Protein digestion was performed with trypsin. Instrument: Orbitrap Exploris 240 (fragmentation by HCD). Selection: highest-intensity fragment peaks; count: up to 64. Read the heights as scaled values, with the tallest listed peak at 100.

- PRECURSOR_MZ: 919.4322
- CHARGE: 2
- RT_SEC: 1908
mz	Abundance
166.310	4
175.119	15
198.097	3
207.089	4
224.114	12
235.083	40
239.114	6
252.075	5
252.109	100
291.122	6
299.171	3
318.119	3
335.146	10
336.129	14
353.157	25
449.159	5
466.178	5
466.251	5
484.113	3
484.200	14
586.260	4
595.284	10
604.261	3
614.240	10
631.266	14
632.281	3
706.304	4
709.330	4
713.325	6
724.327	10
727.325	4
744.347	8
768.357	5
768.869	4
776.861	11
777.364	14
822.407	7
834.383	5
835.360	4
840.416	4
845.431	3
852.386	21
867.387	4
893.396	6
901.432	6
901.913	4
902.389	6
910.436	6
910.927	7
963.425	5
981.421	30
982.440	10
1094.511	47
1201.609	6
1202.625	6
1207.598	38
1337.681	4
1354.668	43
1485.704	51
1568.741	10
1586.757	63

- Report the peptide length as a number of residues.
  Residues: 14.

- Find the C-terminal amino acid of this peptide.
  The residue is arginine (R).

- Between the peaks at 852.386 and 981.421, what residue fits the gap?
  Between the peaks lies a gap of 129.035, matching glutamate (E), for which the residue mass is 129.043.

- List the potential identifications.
  NHTMFILEQEEYQR (0.99)

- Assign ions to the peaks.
  175.119 (y1), 224.114 (a2), 235.083 (b2-NH3), 239.114 (int(HT)), 252.109 (b2), 335.146 (b3-H2O), 336.129 (b3-NH3), 353.157 (b3), 484.200 (b4), 595.284 (y4), 614.240 (b5-NH3), 631.266 (b5), 724.327 (y5), 727.325 (b6-NH3), 744.347 (b6), 835.360 (y6-NH3), 840.416 (b7-NH3), 852.386 (y6), 910.927 (precursor-NH3^2+), 963.425 (y7-H2O), 981.421 (y7), 1094.511 (y8), 1207.598 (y9), 1354.668 (y10), 1485.704 (y11), 1568.741 (y12-H2O), 1586.757 (y12)

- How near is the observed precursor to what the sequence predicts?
  The expected m/z is 919.4305, making the error +1.8 ppm.

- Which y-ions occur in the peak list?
  y1, y4, y5, y6, y7, y8, y9, y10, y11 and y12.

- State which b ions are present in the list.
  b2, b3, b4, b5 and b6.